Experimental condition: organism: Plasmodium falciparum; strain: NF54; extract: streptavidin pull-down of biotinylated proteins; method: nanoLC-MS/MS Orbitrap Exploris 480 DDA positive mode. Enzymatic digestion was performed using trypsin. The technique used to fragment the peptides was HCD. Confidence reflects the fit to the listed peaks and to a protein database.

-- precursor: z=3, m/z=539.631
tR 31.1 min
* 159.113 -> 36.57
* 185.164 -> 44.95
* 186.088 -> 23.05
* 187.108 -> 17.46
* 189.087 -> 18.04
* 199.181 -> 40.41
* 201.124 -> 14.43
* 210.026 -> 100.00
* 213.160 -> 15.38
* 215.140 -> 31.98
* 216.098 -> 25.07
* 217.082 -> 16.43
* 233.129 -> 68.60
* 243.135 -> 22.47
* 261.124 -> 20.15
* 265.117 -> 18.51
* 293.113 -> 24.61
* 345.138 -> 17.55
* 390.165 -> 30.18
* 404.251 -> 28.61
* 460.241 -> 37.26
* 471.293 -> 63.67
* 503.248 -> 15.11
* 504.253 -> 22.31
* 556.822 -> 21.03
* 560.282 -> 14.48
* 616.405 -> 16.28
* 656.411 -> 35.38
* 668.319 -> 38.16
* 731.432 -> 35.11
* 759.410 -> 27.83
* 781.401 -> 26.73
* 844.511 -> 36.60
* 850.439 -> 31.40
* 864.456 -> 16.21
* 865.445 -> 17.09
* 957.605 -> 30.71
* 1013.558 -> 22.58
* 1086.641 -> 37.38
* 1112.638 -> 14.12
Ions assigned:
404.251: y3
616.405: y5
731.432: y6
844.511: y7
957.605: y8
1086.641: y9
759.410: y13++
187.108: b2
159.113: a2
Possible identities: {"VSESQELIDLVKEK": "firm"}
Modifications: none
Bonds covered: 8 of 13
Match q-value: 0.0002
Observed mass: 1615.871 Da
Order not shown by the fragments: E3-Q5, L10-V11, K12-K14